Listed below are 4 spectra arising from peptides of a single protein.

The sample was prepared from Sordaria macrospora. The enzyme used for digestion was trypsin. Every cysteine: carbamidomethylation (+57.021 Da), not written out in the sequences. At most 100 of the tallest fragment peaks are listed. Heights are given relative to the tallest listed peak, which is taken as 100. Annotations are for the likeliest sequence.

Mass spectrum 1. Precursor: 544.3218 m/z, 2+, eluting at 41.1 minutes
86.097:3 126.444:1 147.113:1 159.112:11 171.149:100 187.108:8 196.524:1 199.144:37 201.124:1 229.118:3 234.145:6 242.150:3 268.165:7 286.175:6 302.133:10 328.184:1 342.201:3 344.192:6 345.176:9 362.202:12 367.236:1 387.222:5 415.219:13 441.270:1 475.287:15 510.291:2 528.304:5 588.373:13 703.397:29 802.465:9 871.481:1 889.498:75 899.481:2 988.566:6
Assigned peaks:
147.113,y1+
234.145,y2+
362.202,y3+
475.287,y4+
588.373,y5+
703.397,y6+
802.465,y7+
889.498,y8+
988.566,y9+
199.144,b2+
286.175,b3+
344.192,y3-H2O+
345.176,y3-NH3+
871.481,y8-H2O+
268.165,b3-H2O+
367.236,b4-H2O+
171.149,a2+
159.112,int. VS-CO
187.108,int. VS
201.124,int. DI-CO
229.118,int. DI
242.150,int. IQ
302.133,int. SVD
328.184,int. VDI
342.201,int. DII
415.219,int. SVDI
441.270,int. VDII
86.097,immonium L/I
Best hit: VVSVDIIQSK
Confidence: 0.99

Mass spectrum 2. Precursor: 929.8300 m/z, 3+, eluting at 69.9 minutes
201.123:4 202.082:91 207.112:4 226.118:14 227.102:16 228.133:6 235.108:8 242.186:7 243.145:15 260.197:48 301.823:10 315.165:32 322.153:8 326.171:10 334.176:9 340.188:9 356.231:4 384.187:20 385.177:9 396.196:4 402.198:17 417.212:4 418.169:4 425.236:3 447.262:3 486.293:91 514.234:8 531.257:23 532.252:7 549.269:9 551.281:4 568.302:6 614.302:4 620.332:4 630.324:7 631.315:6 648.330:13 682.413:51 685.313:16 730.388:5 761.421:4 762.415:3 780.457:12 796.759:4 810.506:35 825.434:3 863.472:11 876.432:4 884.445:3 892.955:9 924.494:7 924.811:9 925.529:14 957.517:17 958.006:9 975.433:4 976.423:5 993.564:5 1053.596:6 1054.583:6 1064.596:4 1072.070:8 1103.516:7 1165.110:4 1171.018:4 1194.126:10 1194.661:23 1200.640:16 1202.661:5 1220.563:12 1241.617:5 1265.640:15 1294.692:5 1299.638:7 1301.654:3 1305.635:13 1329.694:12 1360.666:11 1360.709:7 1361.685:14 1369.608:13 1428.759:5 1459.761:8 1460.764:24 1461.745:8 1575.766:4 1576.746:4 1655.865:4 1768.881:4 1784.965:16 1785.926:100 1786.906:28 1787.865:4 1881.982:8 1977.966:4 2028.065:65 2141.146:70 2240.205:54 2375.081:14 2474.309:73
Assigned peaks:
260.197,y2+
486.293,y4+
682.413,y6+
810.506,y7+
925.529,y8+
1053.596,y9+
1200.640,y10+
1360.709,y11+
1459.761,y12+
730.388,y12++
892.955,y15++
202.082,b2+
315.165,b3+
402.198,b4+
549.269,b5+
648.330,b6+
761.421,b7+
1977.966,b17+
242.186,y2-H2O+
884.445,y15-NH3++
384.187,b4-H2O+
385.177,b4-NH3+
531.257,b5-H2O+
630.324,b6-H2O+
631.315,b6-NH3+
326.171,int. PLD
334.176,int. SFV
340.188,int. PEI
356.231,int. LNK
425.236,int. PLDV
447.262,int. LSFV
Best hit: SNLSFVLNKPLDVCFQDKPVPEIK
Confidence: 0.99

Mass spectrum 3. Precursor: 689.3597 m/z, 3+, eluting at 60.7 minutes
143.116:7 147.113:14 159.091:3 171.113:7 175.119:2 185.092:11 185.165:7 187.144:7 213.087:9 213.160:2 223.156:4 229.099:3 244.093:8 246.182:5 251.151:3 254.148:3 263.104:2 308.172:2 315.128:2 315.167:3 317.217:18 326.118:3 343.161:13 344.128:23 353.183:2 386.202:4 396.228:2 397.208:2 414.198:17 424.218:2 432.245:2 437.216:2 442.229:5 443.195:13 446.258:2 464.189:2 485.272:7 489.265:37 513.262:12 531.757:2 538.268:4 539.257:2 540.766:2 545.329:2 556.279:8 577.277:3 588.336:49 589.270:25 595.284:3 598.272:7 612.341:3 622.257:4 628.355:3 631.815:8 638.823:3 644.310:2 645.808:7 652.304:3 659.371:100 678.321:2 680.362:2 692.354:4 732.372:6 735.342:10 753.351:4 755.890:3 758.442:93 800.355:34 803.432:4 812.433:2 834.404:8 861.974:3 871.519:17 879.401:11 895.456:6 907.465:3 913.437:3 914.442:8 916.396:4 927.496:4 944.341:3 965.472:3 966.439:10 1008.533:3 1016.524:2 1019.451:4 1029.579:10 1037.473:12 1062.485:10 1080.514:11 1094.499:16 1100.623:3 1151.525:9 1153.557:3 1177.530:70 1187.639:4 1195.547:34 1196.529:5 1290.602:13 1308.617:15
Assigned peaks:
147.113,y1+
246.182,y2+
317.217,y3+
432.245,y4+
489.265,y5+
588.336,y6+
659.371,y7+
758.442,y8+
871.519,y9+
1029.579,y11+
1100.623,y12+
1187.639,y13+
755.890,y16++
812.433,y17++
861.974,y18++
927.496,y19++
213.087,b2+
344.128,b3+
443.195,b4+
556.279,b5+
879.401,b8+
966.439,b9+
1037.473,b10+
1094.499,b11+
1195.547,b12+
598.272,b12++
1308.617,b13+
803.432,y17-H2O++
326.118,b3-H2O+
538.268,b5-H2O+
595.284,b6-H2O+
1019.451,b10-H2O+
1177.530,b12-H2O+
589.270,b12-H2O++
1290.602,b13-H2O+
645.808,b13-H2O++
185.092,a2+
143.116,int. LG-CO
171.113,int. LG
185.165,int. VL-CO
213.160,int. VL
229.099,int. PM
244.093,int. GDA
308.172,int. LGH
343.161,int. AVGD
437.216,int. LGHE
Best hit: DPMVLGHESAGTIVAVGDAVK
Confidence: 0.99

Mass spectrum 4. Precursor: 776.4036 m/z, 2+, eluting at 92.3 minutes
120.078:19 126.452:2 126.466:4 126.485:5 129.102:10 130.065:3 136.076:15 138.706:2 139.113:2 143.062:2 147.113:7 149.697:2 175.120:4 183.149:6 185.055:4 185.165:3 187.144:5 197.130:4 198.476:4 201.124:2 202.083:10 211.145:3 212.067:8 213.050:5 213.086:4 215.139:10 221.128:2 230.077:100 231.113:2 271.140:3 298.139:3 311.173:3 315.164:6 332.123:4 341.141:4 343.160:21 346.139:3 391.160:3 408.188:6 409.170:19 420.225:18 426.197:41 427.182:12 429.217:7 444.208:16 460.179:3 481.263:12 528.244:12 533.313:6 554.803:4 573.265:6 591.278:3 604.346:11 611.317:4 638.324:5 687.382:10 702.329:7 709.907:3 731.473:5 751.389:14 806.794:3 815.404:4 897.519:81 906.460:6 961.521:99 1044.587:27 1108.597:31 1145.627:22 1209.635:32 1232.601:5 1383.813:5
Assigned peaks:
147.113,y1+
420.225,y3+
533.313,y4+
604.346,y5+
751.389,y6+
961.521,y8+
481.263,y8++
1108.597,y9+
554.803,y9++
1209.635,y10+
230.077,b2+
343.160,b3+
444.208,b4+
591.278,b5+
129.102,y1-H2O+
687.382,y6-CH4SO+
897.519,y8-CH4SO+
1044.587,y9-CH4SO+
212.067,b2-H2O+
213.050,b2-NH3+
426.197,b4-H2O+
427.182,b4-NH3+
573.265,b5-H2O+
202.083,a2+
315.164,a3+
183.149,int. PI-CO
187.144,int. IT-CO
197.130,int. IT-H2O
211.145,int. PI
215.139,int. IT
429.217,int. PIM[Oxidation]A
702.329,int. PIM[Oxidation]ALC
120.078,immonium F
Best hit: DNITFPIM[Oxidation]ALCIK
Confidence: 0.90

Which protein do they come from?
L-arabinitol 4-dehydrogenase (SMACR_01577, A0A8S9A1I1).

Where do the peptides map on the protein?
SNLSFVLNKPLDVCFQDKPVPEIK (7-30), DPMVLGHESAGTIVAVGDAVK (64-84), VVSVDIIQSK (200-209), DNITFPIMALCIK (280-292).

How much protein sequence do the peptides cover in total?
68 of 383 residues; coverage 18%.